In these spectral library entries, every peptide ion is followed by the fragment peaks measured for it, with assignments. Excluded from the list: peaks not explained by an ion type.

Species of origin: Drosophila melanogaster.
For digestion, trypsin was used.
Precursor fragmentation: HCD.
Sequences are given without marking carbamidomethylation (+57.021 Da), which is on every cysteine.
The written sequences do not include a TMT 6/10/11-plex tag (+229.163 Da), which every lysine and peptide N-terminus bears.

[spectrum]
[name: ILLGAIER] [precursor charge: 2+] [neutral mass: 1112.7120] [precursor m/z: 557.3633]
mass/charge, INTENSITY, assignment
112.087, 98, imm(R-NH3)
157.134, 63, internal-AI-CO
158.093, 156, y1-NH3
175.119, 1000, y1
185.129, 61, internal-AI
230.170, 866, tag ion
242.150, 122, internal-LGA
243.134, 55, internal-IE
284.197, 95, internal-LLG
287.135, 135, y2-NH3
304.162, 71, y2
315.260, 284, a1
343.255, 404, b1
355.235, 131, internal-LLGA
400.219, 73, y3-NH3
456.339, 364, b2
528.279, 51, y5-NH3
545.305, 188, y5
569.424, 194, b3
626.445, 613, b4
658.389, 208, y6
669.488, 179, a5
697.483, 812, b5
771.474, 504, y7
810.567, 118, b6
939.609, 53, b7
Chance of being right: 99%

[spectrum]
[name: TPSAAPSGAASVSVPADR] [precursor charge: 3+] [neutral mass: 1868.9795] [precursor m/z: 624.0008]
mass/charge, INTENSITY, assignment
159.113, 81, internal-SV-CO
169.098, 71, internal-AP
175.119, 411, y1
187.108, 70, internal-SV
224.103, 292, internal-PSG-H2O
230.170, 163, tag ion
242.114, 144, internal-PSG
256.130, 74, internal-PSA
313.151, 128, internal-APSG
331.218, 242, b1
441.210, 217, y4-NH3
458.237, 367, y4
515.304, 109, b3
557.305, 115, y5
558.346, 127, a4
586.341, 562, b4
629.383, 192, a5
644.337, 450, y6
657.378, 1000, b5
743.406, 147, y7
830.439, 247, y8
898.486, 109, b8
901.476, 136, y9
1109.580, 73, b11-H2O
Chance of being right: 99%

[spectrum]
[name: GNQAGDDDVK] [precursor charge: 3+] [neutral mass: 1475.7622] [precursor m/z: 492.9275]
mass/charge, INTENSITY, assignment
101.071, 88, imm(Q)
145.061, 70, internal-GD-CO
173.056, 110, internal-GD
230.170, 608, tag ion
231.061, 101, internal-DD
287.191, 197, b1
373.240, 103, a2
376.275, 1000, y1
401.235, 542, b2
475.344, 292, y2
501.298, 346, a3
512.266, 62, b3-NH3
529.293, 583, b3
572.336, 94, a4
590.372, 59, y3
600.330, 91, b4
Chance of being right: 99%

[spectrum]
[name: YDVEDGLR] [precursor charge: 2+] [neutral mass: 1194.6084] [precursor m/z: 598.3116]
mass/charge, INTENSITY, assignment
102.055, 59, imm(E)
112.087, 99, imm(R-NH3)
136.076, 156, imm(Y)
143.118, 235, internal-GL-CO
158.093, 355, y1-NH3
171.113, 94, internal-GL
175.119, 844, y1
187.108, 119, internal-DV-CO
215.103, 57, internal-DV
230.170, 556, tag ion
271.176, 81, y2-NH3
302.098, 49, internal-EDG
328.198, 99, y3-NH3
345.224, 1000, y3
365.238, 89, a1
393.233, 107, b1
443.225, 51, y4-NH3
460.251, 90, y4
508.261, 716, b2
607.329, 202, b3
688.363, 225, y6
708.377, 50, a4
736.372, 127, b4
851.400, 191, b5
908.420, 122, b6
Chance of being right: 99%

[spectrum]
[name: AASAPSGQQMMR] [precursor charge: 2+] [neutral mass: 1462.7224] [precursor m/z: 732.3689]
mass/charge, INTENSITY, assignment
112.087, 100, imm(R-NH3)
158.093, 172, y1-NH3
175.119, 712, y1
230.170, 1000, tag ion
273.213, 257, a1
289.133, 96, y2-NH3
301.208, 330, b1
344.250, 113, a2
370.173, 131, internal-PSGQ
372.245, 253, b2
459.278, 298, b3
498.233, 114, internal-PSGQQ
502.320, 122, a4
530.315, 489, b4
714.401, 98, b6
899.481, 105, b8
934.426, 167, y8
Chance of being right: 99%

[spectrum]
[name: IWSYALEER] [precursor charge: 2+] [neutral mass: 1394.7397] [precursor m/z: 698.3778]
mass/charge, INTENSITY, assignment
102.056, 42, imm(E)
136.076, 262, imm(Y)
157.134, 51, internal-AL-CO
158.092, 168, y1-NH3
159.092, 317, imm(W)
175.119, 438, y1
185.129, 52, internal-AL
223.108, 69, internal-SY-CO
230.170, 1000, tag ion
235.108, 71, internal-YA
243.134, 60, internal-LE
251.103, 59, internal-SY
256.108, 45, internal-WS-H2O
274.119, 62, internal-WS
287.135, 75, y2-NH3
304.161, 202, y2
315.259, 234, a1
322.140, 158, internal-SYA
343.254, 179, b1
529.334, 99, b2
598.354, 82, b3-H2O
616.366, 186, b3
751.435, 69, a4
779.429, 119, b4
850.468, 138, b5
867.421, 52, y7
1053.500, 56, y8
Chance of being right: 99%